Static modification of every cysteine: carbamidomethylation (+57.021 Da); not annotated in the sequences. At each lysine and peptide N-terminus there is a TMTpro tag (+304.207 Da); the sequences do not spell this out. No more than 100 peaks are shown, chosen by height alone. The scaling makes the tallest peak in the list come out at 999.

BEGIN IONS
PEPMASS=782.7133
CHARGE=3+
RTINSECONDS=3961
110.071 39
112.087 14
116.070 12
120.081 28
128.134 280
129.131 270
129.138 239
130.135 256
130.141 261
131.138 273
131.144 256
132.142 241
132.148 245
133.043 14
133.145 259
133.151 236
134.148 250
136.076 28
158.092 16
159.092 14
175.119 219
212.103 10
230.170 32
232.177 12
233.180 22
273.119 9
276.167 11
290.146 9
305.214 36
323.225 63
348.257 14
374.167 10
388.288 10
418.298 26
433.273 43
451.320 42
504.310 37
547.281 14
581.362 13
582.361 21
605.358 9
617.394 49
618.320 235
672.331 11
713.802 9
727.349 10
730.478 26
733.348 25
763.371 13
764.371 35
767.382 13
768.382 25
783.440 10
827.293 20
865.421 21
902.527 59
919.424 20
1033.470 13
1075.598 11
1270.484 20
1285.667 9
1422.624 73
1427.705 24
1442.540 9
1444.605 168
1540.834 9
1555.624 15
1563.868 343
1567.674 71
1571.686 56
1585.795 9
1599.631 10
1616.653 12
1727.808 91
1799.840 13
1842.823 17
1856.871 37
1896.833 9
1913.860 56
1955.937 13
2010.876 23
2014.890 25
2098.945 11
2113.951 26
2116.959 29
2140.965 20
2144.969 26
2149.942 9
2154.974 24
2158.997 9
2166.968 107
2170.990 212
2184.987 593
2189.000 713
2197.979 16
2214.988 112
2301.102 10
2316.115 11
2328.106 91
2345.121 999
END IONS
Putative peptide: QALLGDSSSQNWDAGVTDR with a sodium ion in place of a proton (+21.982 Da); the site is not settled
Conf.: 0.90
Next best: none in contention
From protein: Syntaxin-6 (Stx6, Q63635) | Protein's organism: Rattus norvegicus
Matched peaks: 175.119 = y1; 290.146 = y2; 547.281 = y5; 618.320 = y6; 733.348 = y7; 919.424 = y8; 1033.470 = y9; 1422.624 = y13; 1616.653 = y15; 1842.823 = y17; 1913.860 = y18; 433.273 = b1; 504.310 = b2; 617.394 = b3; 730.478 = b4; 1427.705 = b11; 1799.840 = b14; 1856.871 = b15; 1955.937 = b16; 158.092 = y1-NH3; 273.119 = y2-NH3; 374.167 = y3-NH3; 1599.631 = y15-NH3; 1896.833 = y18-NH3; 2154.974 = b18-NH3; 112.087 = imm R-NH3; 159.092 = imm W; 305.214 = intact tag; 128.134 = reporter ion; 129.131 = reporter ion; 129.138 = reporter ion; 130.135 = reporter ion; 130.141 = reporter ion; 131.138 = reporter ion; 131.144 = reporter ion; 132.142 = reporter ion; 132.148 = reporter ion; 133.145 = reporter ion; 133.151 = reporter ion; 134.148 = reporter ion

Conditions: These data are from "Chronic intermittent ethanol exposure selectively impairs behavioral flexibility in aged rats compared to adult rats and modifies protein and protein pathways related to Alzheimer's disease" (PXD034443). Source organism: Rattus norvegicus. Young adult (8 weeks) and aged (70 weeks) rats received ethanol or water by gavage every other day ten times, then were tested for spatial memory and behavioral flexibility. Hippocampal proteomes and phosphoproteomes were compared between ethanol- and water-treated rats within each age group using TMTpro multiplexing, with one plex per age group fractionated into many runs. Sample details: material: hippocampus; time: aged (70 weeks old at start); tmt mix: ethanol gavage and water gavage rats; fraction: 20. Proteolytic enzyme: trypsin. Measured on Q Exactive HF.